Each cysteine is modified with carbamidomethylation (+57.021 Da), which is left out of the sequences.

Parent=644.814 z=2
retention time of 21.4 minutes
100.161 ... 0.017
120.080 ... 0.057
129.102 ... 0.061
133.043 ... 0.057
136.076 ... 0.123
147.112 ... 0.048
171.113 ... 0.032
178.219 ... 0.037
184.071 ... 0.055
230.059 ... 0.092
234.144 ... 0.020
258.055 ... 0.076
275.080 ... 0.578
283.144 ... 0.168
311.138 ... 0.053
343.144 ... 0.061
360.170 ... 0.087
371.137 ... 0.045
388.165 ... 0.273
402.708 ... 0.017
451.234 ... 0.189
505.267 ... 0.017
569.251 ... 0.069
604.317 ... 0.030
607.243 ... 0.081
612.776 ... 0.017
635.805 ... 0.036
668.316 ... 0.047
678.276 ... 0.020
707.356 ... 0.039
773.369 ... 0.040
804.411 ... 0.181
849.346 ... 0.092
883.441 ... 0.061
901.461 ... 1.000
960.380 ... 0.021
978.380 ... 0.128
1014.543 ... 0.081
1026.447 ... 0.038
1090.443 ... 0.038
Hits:
* CNLPPTTGDVSK (0.99)
Modifications: only the fixed ones; Backbone bonds with an ion: 6 of 11; Measured neutral mass: 1287.613 Da
Explained peaks: 901.461 (y9) | 275.080 (b2) | 388.165 (b3) | 451.234 (y9++) | 804.411 (y8) | 360.170 (a3) | 1014.543 (y10) | 258.055 (b2-NH3) | 569.251 (int PPTTGD) | 129.102 (y1-H2O) | 133.043 (a1) | 147.112 (y1) | 371.137 (b3-NH3) | 707.356 (y7) | 635.805 (parent-H2O++) | 234.144 (y2) | 402.708 (y8++)

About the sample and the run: Sample details: run type: standard; material: synthetic tryptic peptide pool. Data were collected with HCD fragmentation on Orbitrap Fusion ETD. No biological sample was used; the peptides were synthesised.